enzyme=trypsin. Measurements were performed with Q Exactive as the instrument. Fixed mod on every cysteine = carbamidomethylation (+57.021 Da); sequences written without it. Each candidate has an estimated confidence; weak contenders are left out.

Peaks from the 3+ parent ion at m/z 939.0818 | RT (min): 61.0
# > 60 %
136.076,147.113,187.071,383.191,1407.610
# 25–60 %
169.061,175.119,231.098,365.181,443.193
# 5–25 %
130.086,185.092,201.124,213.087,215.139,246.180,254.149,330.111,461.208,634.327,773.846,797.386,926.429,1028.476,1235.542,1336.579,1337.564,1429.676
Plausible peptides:
#1 EGLTETTFEEDGVATGN[Deamidated]HEYCVEVK (85%)
Elemental formula: C119H179N29O48S
Error: +2.0 ppm
Share of listed intensity explained: 70%
Cleavages seen: 9 of 24
Measured neutral mass: 2814.224 Da
Order not shown by the fragments: E1-G2, L3-V13, G16-H18, C21-E23
Ions assigned: y1 at 147.113, y2 at 246.180, y5 at 634.327, y6 at 797.386, y7 at 926.429, y10 at 1235.542, y11 at 1336.579, y12 at 1407.610, b2 at 187.071, y1-17 at 130.086, y14-17^2+ at 773.846, b2-18 at 169.061, b4-18 at 383.191, int TE-18 at 213.087, int LT at 215.139, int TE at 231.098, immonium Y at 136.076